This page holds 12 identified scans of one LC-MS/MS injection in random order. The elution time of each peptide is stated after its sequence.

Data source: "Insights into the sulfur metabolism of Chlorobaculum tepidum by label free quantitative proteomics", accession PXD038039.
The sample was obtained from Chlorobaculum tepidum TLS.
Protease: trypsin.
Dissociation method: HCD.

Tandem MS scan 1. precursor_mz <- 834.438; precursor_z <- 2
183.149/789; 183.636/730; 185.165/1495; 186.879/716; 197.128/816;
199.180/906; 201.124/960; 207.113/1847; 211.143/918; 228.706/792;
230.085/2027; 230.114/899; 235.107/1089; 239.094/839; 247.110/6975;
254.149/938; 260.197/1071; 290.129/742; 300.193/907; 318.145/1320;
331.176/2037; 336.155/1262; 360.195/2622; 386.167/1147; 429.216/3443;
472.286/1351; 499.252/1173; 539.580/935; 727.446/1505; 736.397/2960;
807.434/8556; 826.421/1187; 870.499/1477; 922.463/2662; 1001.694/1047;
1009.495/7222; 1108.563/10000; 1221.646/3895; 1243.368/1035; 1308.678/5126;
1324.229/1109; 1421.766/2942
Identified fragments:
736.397: y6
807.434: y7
922.463: y8
1009.495: y9
1108.563: y10
1221.646: y11
1308.678: y12
1421.766: y13
247.110: b2
360.195: b3
429.216: b4-18
183.149: internal PL-28
201.124: internal LS
211.143: internal PL
300.193: internal SIV
Top candidate: VM[+15.9949]LSIVSDAPLYSTR (99%)
Retention time: 130.8 min

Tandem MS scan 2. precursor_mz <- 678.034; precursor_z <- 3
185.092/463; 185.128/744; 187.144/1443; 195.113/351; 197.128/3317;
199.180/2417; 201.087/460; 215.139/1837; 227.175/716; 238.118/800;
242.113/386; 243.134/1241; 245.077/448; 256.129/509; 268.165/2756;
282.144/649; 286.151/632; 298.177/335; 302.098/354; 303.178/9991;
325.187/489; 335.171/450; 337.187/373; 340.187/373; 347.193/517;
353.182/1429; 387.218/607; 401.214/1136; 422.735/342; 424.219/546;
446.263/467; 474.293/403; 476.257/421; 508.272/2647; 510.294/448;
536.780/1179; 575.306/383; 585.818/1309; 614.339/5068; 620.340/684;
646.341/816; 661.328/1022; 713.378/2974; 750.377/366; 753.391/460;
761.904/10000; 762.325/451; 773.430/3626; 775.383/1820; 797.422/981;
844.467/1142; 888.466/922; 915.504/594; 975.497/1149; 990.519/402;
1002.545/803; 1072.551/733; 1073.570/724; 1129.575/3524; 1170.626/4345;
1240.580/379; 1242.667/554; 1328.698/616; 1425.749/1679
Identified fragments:
401.214: y3
773.430: y6
387.218: y6^2
844.467: y7
422.735: y7^2
915.504: y8
1002.545: y9
1073.570: y10
1170.626: y11
585.818: y11^2
1328.698: y13
1425.749: y14
713.378: y14^2
761.904: y15^2
797.422: y16^2
243.134: b2
340.187: b3
510.294: b5
286.151: y2-18
753.391: y15-17^2
215.139: a2
185.092: internal PS
195.113: internal PP
197.128: internal PV
238.118: internal PSA-18
256.129: internal PSA
268.165: internal PVA
282.144: internal PPS
353.182: internal APPS
424.219: internal PSAPA
Top candidate: LEPVAPPSAPASAAPFKPER (99%)
Likely interfering peptide: IIGPSIEAEVAEK [z=2] - b2 227.175, y3 347.193, y4 446.263, y5 575.306, y6 646.341, y7 775.383, y8 888.466, y9 975.497, y10 1072.551, y11 1129.575
Retention time: 103.5 min

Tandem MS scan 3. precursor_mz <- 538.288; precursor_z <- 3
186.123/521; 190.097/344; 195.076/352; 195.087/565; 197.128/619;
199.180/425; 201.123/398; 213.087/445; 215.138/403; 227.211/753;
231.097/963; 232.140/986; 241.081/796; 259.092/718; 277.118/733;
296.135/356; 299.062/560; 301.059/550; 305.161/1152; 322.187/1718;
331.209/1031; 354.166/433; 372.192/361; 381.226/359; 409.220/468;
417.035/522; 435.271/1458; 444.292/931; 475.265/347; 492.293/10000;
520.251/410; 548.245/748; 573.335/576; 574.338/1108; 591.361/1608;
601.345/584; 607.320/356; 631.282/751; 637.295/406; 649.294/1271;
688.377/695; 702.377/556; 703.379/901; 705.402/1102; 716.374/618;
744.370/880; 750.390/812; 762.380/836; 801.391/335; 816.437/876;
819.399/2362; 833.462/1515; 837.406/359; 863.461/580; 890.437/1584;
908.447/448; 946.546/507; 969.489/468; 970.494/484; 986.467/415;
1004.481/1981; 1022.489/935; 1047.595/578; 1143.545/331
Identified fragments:
322.187: y2
435.271: y3
492.293: y4
591.361: y5
705.402: y6
833.462: y8
946.546: y9
1047.595: y10
259.092: b2
837.406: b8
908.447: b9
1022.489: b10
305.161: y2-17
475.265: y4-17
574.338: y5-17
688.377: y6-17
816.437: y8-17
241.081: b2-18
354.166: b3-18
548.245: b5-18
649.294: b6-18
762.380: b7-18
819.399: b8-18
890.437: b9-18
1004.481: b10-18
231.097: a2
195.087: internal GH
197.128: internal TL-18
215.138: internal TL
296.135: internal GHT
409.220: internal LGHT
Top candidate: EELGHTLGANVGIFR (99%)
Retention time: 124.0 min

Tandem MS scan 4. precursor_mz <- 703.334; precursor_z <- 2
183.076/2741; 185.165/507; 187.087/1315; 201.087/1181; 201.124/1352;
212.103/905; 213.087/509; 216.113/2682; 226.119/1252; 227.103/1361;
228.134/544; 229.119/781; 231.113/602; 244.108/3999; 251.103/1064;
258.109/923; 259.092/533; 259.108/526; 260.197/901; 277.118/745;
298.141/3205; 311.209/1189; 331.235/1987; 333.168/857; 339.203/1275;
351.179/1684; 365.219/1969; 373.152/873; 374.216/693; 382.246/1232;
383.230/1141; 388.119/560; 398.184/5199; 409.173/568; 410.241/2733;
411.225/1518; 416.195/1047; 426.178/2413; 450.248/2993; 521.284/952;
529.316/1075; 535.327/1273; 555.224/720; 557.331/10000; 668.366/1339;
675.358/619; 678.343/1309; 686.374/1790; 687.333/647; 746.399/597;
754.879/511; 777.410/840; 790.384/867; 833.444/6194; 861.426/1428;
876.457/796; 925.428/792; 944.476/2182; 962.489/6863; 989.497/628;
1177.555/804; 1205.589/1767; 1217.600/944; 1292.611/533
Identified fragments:
260.197: y2
331.235: y3
557.331: y5
686.374: y6
833.444: y7
962.489: y8
1205.589: y10
201.087: b2
258.109: b3
668.366: y6-18
944.476: y8-18
183.076: b2-18
426.178: b4-18
555.224: b5-18
298.141: internal PEA
373.152: internal GWE
411.225: internal PEAL
Top candidate: EAGWEFEPEALK (99%)
Retention time: 122.4 min

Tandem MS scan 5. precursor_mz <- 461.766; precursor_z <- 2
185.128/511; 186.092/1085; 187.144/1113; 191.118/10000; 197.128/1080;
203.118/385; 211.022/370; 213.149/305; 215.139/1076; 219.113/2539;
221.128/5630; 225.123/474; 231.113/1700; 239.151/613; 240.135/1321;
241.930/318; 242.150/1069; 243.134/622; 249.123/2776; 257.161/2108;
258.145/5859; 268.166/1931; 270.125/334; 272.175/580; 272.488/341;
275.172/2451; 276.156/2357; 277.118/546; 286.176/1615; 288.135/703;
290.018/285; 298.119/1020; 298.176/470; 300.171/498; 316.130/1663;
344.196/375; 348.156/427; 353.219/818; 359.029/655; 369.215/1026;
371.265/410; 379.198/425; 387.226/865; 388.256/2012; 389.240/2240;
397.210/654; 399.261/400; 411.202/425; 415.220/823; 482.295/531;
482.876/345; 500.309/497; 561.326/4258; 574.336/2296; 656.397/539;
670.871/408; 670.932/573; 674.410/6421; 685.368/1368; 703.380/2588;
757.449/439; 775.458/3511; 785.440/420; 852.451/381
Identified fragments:
276.156: y2
389.240: y3
561.326: y5
674.410: y6
775.458: y7
249.123: b2
258.145: y2-18
656.397: y6-18
757.449: y7-18
231.113: b2-18
344.196: b3-18
221.128: a2
268.166: internal LTA-18
286.176: internal LTA
387.226: internal TLTA
399.261: internal LTAL
415.220: internal TALE
Top candidate: FTLTALEK (99%)
Likely interfering peptide: AFEWLQK [z=2] - b2 219.113, y2 275.172, b3 348.156, y3 388.256, y4 574.336, y5 703.380
Retention time: 106.2 min

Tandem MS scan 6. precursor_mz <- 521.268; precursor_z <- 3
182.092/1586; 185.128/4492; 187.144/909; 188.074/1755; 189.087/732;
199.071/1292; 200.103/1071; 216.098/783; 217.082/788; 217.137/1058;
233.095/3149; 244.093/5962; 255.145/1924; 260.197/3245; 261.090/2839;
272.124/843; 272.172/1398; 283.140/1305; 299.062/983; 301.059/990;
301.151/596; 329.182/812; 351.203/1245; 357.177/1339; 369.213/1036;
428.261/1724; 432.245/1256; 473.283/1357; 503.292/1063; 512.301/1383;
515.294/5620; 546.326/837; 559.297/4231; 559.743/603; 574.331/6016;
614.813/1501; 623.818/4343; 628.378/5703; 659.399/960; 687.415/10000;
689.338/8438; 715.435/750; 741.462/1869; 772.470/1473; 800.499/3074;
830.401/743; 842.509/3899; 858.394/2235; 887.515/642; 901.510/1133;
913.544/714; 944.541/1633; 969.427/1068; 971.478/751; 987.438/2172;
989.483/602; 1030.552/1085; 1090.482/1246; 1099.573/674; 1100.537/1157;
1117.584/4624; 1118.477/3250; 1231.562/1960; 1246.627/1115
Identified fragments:
260.197: y2
772.470: y6
901.510: y7
1030.552: y8
1117.584: y9
559.297: y9^2
1246.627: y10
623.818: y10^2
689.338: y11^2
185.128: b2
1099.573: y9-18
614.813: y10-18^2
357.177: internal NEL
Top candidate: ALMESEELRNELK (99%)
Retention time: 97.4 min

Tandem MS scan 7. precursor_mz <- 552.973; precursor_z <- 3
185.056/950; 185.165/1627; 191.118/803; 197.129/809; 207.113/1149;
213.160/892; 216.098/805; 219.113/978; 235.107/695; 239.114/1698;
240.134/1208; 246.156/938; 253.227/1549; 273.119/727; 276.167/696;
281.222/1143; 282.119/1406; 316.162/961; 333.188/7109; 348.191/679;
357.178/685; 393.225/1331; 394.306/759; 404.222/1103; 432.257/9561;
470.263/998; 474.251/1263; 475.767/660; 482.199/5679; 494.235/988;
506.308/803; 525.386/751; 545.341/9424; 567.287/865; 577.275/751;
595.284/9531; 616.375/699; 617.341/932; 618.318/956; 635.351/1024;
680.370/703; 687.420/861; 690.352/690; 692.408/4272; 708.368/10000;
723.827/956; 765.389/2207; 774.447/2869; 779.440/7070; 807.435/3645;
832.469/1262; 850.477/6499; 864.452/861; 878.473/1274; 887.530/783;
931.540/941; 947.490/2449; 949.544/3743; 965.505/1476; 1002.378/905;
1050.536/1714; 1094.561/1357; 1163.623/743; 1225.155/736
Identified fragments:
276.167: y2
333.188: y3
432.257: y4
545.341: y5
692.408: y6
779.440: y7
850.477: y8
949.544: y9
239.114: b2
482.199: b4
595.284: b5
708.368: b6
807.435: b7
404.222: b7^2
878.473: b8
965.505: b9
316.162: y3-17
832.469: y8-18
931.540: y9-18
577.275: b5-18
690.352: b6-18
947.490: b9-18
474.251: b9-18^2
1094.561: b10-18
567.287: a5
680.370: a6
207.113: internal SF-28
235.107: internal SF
348.191: internal SFL
357.178: internal NEI
470.263: internal NEII
494.235: internal HNEI
Top candidate: THNEIIVASFLVGTR (99%)
Likely interfering peptide: LVSGHLWVFSNELR [z=3] - b2 213.160, y5 618.318, y6 765.389, y7 864.452, y8 1050.536, y9 1163.623
Retention time: 149.8 min

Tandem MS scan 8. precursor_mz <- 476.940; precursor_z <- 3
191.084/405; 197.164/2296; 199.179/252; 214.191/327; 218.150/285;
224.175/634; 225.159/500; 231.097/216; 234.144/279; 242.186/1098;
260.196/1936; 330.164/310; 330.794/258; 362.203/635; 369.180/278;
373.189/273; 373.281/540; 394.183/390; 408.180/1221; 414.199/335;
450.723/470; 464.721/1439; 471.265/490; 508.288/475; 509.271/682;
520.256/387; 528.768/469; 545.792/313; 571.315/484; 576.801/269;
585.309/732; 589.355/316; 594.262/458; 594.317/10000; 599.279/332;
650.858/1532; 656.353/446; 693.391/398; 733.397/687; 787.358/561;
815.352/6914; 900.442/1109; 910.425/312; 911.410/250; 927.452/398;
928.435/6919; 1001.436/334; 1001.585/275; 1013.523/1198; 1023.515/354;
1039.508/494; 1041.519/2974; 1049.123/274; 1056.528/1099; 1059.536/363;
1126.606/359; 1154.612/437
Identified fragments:
260.196: y2
373.281: y3
589.355: y5
545.792: y9^2
594.317: y10^2
650.858: y11^2
242.186: b2
1056.528: b9
528.768: b9^2
585.309: b10^2
224.175: b2-18
225.159: b2-17
1039.508: b9-17
520.256: b9-17^2
576.801: b10-17^2
214.191: a2
471.265: precursor-17^3
330.164: internal SEI
599.279: internal PSREE
Top candidate: KLPSREESEIIK (99%)
Retention time: 68.9 min

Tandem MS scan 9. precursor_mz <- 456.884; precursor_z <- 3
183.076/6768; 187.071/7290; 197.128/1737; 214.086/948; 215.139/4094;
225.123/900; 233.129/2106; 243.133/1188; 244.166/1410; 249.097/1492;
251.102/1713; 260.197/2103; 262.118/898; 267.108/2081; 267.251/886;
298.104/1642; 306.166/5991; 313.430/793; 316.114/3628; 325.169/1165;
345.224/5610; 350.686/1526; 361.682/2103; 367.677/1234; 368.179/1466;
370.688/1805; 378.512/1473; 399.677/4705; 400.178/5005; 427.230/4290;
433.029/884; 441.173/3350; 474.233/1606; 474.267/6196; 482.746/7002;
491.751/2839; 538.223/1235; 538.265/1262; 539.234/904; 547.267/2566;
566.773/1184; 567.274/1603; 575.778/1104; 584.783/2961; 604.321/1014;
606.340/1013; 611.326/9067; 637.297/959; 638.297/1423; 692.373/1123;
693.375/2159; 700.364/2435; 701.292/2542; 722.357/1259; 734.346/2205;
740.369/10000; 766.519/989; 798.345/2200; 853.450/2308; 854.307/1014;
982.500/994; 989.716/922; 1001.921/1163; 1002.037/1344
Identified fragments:
345.224: y3
474.267: y4
611.326: y5
306.166: y5^2
740.369: y6
370.688: y6^2
853.450: y7
427.230: y7^2
982.500: y8
491.751: y8^2
584.783: y10^2
722.357: y6-18
361.682: y6-18^2
482.746: y8-18^2
547.267: y9-18^2
575.778: y10-18^2
183.076: b2-18
187.071: internal GE
215.139: internal EI-28
225.123: internal EI-18
243.133: internal EI
249.097: internal EH-18
267.108: internal EH
298.104: internal GEE-18
316.114: internal GEE
Top candidate: EAGEEIEHEGIR (99%)
Retention time: 55.6 min

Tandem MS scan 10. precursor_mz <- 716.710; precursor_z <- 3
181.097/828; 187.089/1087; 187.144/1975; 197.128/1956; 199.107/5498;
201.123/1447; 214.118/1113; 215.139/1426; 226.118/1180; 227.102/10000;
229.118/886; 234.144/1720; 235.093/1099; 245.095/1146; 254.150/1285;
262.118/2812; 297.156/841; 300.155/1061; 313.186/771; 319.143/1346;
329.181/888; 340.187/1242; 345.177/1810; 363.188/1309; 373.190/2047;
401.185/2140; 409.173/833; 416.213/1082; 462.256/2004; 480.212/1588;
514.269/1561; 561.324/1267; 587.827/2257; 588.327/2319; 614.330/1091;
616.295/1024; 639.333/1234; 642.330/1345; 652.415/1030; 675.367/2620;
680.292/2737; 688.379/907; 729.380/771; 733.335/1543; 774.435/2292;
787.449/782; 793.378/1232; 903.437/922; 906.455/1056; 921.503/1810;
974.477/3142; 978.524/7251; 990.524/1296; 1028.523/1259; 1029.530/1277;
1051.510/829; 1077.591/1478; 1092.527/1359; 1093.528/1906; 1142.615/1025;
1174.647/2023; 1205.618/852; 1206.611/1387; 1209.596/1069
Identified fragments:
234.144: y2
363.188: y3
462.256: y4
561.324: y5
675.367: y6
774.435: y7
921.503: y8
978.524: y9
1077.591: y10
1174.647: y11
587.827: y11^2
262.118: b3
733.335: b8
903.437: b10
974.477: b11
345.177: y3-18
329.181: y6-18^2
226.118: internal GAP
254.150: internal PVG
313.186: internal VNV
401.185: internal PM[+15.9949]GV
514.269: internal PM[+15.9949]GVI
614.330: internal PVGFVN
588.327: y11^2 isotope
Top candidate: GGFAPM[+15.9949]GVIGAPVGFVNVVESK (99%)
Retention time: 161.1 min

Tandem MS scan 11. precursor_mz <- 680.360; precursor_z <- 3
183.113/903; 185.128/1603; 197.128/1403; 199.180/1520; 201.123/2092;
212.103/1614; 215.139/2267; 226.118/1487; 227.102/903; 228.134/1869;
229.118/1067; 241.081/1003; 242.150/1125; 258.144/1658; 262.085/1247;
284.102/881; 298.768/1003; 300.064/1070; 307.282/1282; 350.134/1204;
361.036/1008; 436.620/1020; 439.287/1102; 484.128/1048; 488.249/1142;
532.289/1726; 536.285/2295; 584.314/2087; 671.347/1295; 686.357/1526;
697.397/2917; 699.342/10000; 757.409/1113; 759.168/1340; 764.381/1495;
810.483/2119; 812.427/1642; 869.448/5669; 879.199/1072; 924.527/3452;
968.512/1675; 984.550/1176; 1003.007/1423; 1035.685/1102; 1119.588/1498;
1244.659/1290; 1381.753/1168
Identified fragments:
488.249: y4
699.342: y6
812.427: y7
869.448: y8
968.512: y9
584.314: b5
697.397: b6
810.483: b7
924.527: b8
536.285: b9^2
201.123: internal VE-28
212.103: internal PN
228.134: internal LN
229.118: internal VE
262.085: internal NM[+15.9949]
Top candidate: RQAVELLNM[+15.9949]VGIPNPSER (99%)
Retention time: 129.3 min

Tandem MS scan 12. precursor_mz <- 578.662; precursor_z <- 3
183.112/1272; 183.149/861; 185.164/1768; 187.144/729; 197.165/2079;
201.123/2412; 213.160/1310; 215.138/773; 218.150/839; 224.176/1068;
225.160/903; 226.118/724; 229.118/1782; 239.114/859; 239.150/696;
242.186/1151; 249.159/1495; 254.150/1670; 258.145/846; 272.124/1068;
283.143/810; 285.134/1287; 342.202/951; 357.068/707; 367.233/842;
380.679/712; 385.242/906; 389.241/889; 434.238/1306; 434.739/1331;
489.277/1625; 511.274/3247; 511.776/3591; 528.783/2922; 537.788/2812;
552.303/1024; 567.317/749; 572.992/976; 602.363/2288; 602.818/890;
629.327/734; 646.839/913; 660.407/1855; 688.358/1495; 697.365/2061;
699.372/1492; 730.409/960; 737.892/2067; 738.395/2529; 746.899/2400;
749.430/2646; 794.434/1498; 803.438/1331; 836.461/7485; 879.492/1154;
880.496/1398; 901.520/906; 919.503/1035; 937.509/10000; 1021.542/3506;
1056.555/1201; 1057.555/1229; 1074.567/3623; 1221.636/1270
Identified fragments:
489.277: y4
602.363: y5
749.430: y6
836.461: y7
937.509: y8
1074.567: y9
537.788: y9^2
1221.636: y10
646.839: y11^2
697.365: y12^2
746.899: y13^2
803.438: y14^2
242.186: b2
660.407: b6
919.503: y8-18
1056.555: y9-18
528.783: y9-18^2
688.358: y12-18^2
737.892: y13-18^2
794.434: y14-18^2
224.176: b2-18
225.160: b2-17
880.496: b8-18
183.112: internal VT-18
185.164: internal LV-28
201.123: internal VT
213.160: internal LV
239.114: internal HT
285.134: internal FH
385.242: internal LVTA
738.395: y13-18^2 isotope
1057.555: y9-18 isotope
Top candidate: KLVTAFHTSFLNTVR (99%)
Retention time: 139.5 min